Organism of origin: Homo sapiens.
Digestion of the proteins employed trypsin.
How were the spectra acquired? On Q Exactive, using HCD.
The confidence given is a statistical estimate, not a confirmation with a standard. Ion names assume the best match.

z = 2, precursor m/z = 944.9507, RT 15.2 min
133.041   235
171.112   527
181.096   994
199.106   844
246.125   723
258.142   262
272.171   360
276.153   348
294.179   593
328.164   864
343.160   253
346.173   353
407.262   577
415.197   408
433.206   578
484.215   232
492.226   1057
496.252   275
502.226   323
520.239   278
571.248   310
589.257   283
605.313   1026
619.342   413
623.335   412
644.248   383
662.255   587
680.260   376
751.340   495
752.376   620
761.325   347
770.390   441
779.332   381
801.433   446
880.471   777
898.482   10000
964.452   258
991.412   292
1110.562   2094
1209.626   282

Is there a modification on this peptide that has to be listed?
Yes. Mods: carbamidomethylation on C6.

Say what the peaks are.
276.153  y2+
492.226  y4+
605.313  y5+
801.433  y7+
898.482  y8+
1110.562  y10+
1209.626  y11+
199.106  b2+
346.173  b3+
433.206  b4+
520.239  b5+
680.260  b6+
779.332  b7+
991.412  b9+
258.142  y2-H2O+
880.471  y8-H2O+
181.096  b2-H2O+
328.164  b3-H2O+
415.197  b4-H2O+
502.226  b5-H2O+
662.255  b6-H2O+
761.325  b7-H2O+
171.112  a2+
751.340  a7+
294.179  PPV internal
407.262  PPVI internal
619.342  PDPPVI internal
623.335  PPVISE internal
133.041  immonium C(cam)

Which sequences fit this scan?
PTFSSC[+57.0215]VPDPPVISEEK
Probability correct: 99%
Close rivals: none in contention